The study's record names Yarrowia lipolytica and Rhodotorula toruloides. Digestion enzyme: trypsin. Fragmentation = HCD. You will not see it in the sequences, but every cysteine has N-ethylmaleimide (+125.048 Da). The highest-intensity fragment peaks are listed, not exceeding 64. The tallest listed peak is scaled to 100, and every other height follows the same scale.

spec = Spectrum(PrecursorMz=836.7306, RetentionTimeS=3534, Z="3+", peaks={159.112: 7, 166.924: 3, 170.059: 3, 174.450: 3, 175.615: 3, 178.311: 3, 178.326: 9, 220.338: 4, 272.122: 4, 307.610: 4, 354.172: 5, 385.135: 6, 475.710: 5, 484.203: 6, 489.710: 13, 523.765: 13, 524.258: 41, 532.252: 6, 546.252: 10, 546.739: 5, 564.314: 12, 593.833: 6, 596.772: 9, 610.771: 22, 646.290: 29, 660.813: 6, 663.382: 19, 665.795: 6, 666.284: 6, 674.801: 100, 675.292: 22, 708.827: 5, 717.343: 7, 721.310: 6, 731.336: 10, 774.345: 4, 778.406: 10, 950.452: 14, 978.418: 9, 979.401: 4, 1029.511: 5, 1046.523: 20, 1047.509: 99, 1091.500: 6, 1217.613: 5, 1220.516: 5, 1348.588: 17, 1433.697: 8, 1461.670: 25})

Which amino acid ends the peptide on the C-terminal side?
K, that is, lysine.

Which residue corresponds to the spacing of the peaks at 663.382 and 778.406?
The gap comes to 115.024. The residue that fits is asparagine (N) with deamidation, residue mass 115.027.

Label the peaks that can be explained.
159.11 a2, 272.12 internal N[Deamidated]VG, 385.14 internal PGDN[Deamidated], 484.20 internal PGDN[Deamidated]V, 489.71 b8 2+, 524.26 y10 2+, 546.25 b9 2+, 564.31 y5, 610.77 b10 2+, 646.29 b11 2+, 663.38 y6, 665.80 b12-H2O 2+, 666.28 b12-NH3 2+, 674.80 b12 2+, 721.31 b6, 731.34 b13 2+, 778.41 y7, 950.45 y9, 978.42 b8, 1029.51 y10-H2O, 1047.51 y10, 1091.50 b9, 1217.61 y12, 1220.52 b10, 1348.59 b12, 1461.67 b13

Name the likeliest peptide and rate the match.
SVEMHHEQLEAGLPGDN[Deamidated]VGFNVK
Certainty: 99%
Close rivals: none found

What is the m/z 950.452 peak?
Peak at m/z 950.452, assigned y9: the last 9 residues (GDNVGFNVK), charge 1+.

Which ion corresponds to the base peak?
Ion b12 2+ is the peak at m/z 674.801: the first 12 residues (SVEMHHEQLEAG), charge 2+.